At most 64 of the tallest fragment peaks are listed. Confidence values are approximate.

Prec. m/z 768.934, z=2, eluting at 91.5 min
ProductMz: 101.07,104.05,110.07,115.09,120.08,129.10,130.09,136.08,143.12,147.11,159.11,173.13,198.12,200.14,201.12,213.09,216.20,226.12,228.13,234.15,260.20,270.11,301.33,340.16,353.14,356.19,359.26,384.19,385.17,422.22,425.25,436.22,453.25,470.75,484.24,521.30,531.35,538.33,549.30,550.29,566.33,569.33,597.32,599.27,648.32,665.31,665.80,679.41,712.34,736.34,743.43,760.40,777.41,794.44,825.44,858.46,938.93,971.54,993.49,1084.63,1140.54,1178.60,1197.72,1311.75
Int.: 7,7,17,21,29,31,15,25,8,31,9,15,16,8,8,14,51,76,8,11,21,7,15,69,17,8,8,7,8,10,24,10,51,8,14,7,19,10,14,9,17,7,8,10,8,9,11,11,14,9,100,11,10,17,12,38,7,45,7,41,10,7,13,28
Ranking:
1. PQNLLLDPDTAVLK (very strong, 99%)
Formula: C69H117N17O22; Theoretical neutral mass: 1535.8559 Da; Explained intensity: 67%; From protein: Glycogen synthase kinase-3 beta (Gsk3b, Q9WV60)
Peaks accounted for:
- 743.43: y7
- 226.12: b2
- 340.16: b3
- 453.25: b4
- 971.54: y9
- 1084.63: y10
- 858.46: y8
- 147.11: y1
- 129.10: y1-H2O
- 1311.75: y12
- 425.25: a4
- 260.20: y2
- 531.35: y5
- 566.33: b5
- 794.44: b7
- 198.12: a2
- 130.09: y1-NH3
- 213.09: internal-DP
- 484.24: internal-PDTAV
- 549.30: b5-NH3
- 1197.72: y11
- 679.41: b6
- 777.41: b7-NH3
- 538.33: a5
- 436.22: b4-NH3
- 359.26: y3
- 228.13: internal-NL
- 597.32: internal-PDTAVL
- 356.19: internal-QNL
- 200.14: internal-NL-CO
- 385.17: internal-PDTA
- 101.07: immonium Q
- 1178.60: b11

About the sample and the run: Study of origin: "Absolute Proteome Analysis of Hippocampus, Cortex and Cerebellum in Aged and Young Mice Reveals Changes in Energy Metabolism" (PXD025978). The sample comes from Mus musculus. Conditions of this sample: strain: C57BL/10J; extract: SDS lysate, MED FASP LysC and trypsin digest. The digestion used trypsin. The fragmentation method was HCD, and the measurements were made on Q Exactive HF.